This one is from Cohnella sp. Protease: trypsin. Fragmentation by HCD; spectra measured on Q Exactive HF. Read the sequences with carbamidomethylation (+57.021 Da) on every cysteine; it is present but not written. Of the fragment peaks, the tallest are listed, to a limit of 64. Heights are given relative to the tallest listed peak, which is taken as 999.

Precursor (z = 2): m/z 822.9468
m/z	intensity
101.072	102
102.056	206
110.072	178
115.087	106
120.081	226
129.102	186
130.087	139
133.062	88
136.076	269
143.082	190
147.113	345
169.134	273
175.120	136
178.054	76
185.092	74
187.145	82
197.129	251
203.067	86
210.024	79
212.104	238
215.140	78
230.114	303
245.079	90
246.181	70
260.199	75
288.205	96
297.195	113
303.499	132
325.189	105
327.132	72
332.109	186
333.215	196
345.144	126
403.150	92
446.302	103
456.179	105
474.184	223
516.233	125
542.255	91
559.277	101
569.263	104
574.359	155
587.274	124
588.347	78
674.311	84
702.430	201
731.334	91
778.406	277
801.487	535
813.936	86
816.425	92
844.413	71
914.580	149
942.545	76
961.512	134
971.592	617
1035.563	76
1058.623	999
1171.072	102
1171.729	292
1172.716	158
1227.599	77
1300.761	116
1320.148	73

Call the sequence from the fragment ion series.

Charge 2+ and m/z 822.9468 put the neutral mass of the precursor at 1643.879 Da.

y ladder, starting at 19.018 for water plus a proton, read from the C-terminus:
y1 147.113: +128.095 = K
y2 246.181: +99.068 = V
y3 333.215: +87.034 = S
y4 446.302: +113.087 = L/I
y5 574.359: +128.057 = Q
y6 702.430: +128.071 = Q
y7 801.487: +99.057 = V
y8 914.580: +113.093 = L/I
y9 971.592: +57.012 = G
y10 1058.623: +87.031 = S
y12 1300.761: +242.138 = a gap consistent with E + L/I, or K + N
Spacing between the final y ion and MH+: 344.13 = unidentified residues

From a start of one proton (1.007), the b ions read from the N-terminal end:
b2 143.082: +142.075 = a mass that would fit A + A
b3 230.114: +87.032 = S
b4 345.144: +115.030 = D
b5 474.184: +129.040 = E
b6 587.274: +113.090 = L/I
b7 674.311: +87.037 = S
b8 731.334: +57.023 = G
b9 844.413: +113.079 = L/I

These steps get as far as [142.075 Da]SDELSGLVQQLSVK, leaving the gaps open. L is written for L/I.

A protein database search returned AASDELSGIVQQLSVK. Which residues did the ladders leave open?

AA accounts for the 142.075 gap (calc. 142.074).
The whole peptide comes to 1643.873 Da, against 1643.879 measured.

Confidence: 99%
Peak assignments:
m/z 147.113: y1
m/z 246.181: y2
m/z 333.215: y3
m/z 446.302: y4
m/z 574.359: y5
m/z 702.430: y6
m/z 801.487: y7
m/z 914.580: y8
m/z 971.592: y9
m/z 1058.623: y10
m/z 1171.729: y11
m/z 1300.761: y12
m/z 143.082: b2
m/z 230.114: b3
m/z 345.144: b4
m/z 474.184: b5
m/z 587.274: b6
m/z 674.311: b7
m/z 731.334: b8
m/z 844.413: b9
m/z 129.102: y1-H2O
m/z 130.087: y1-NH3
m/z 212.104: b3-H2O
m/z 327.132: b4-H2O
m/z 456.179: b5-H2O
m/z 569.263: b6-H2O
m/z 115.087: a2
m/z 559.277: a6
m/z 813.936: precursor-H2O^2+
m/z 203.067: int(SD)
m/z 245.079: int(DE)
m/z 332.109: int(SDE)
m/z 403.150: int(ASDE)
m/z 101.072: immonium Q
m/z 102.056: immonium E